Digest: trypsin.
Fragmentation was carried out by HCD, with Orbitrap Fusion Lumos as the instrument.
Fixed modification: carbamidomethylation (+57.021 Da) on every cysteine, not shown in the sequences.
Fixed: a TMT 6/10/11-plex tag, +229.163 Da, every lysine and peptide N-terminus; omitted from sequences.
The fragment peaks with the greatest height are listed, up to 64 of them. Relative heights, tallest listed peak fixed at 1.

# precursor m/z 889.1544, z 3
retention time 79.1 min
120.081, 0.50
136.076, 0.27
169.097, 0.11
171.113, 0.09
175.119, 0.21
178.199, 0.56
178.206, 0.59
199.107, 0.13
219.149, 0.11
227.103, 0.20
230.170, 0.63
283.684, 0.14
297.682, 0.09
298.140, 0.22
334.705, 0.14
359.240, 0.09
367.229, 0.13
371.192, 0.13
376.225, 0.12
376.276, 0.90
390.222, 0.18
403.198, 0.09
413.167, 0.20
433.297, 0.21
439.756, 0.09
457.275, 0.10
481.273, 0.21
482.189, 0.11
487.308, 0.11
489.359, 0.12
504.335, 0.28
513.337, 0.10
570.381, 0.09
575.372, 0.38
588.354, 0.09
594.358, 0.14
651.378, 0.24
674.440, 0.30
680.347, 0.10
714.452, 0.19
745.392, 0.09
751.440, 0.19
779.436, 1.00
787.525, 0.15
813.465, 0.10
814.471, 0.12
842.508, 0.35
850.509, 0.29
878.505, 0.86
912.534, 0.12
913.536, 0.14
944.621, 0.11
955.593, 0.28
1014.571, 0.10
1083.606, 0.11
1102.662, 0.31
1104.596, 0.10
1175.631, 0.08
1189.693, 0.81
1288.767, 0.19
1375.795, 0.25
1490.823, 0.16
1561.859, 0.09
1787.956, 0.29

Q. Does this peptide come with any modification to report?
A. No, none.

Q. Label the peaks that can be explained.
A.
ion	m/z
y1	175.119
y3	359.240
y6	714.452
y7	842.508
y8	955.593
y9	1102.662
y10	1189.693
y11	1288.767
y12	1375.795
y13	1490.823
y14	1561.859
y16	1787.956
b1	367.229
b2	481.273
b3	594.358
b3^2+	297.682
b4	651.378
b5	779.436
b5^2+	390.222
b6	878.505
b6^2+	439.756
b8	1104.596
b9	1175.631
b11-H2O^2+	680.347
a5	751.440
a6	850.509
int. LG	171.113
int. PE-CO	199.107
int. PE	227.103
int. PEA	298.140
int. LQE	371.192
int. PEAD	413.167
immonium F	120.081
tag ion	230.170

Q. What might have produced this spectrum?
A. HNLGQVPEADSVSFLQELLALR (prob. 99%)

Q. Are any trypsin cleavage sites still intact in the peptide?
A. None were missed.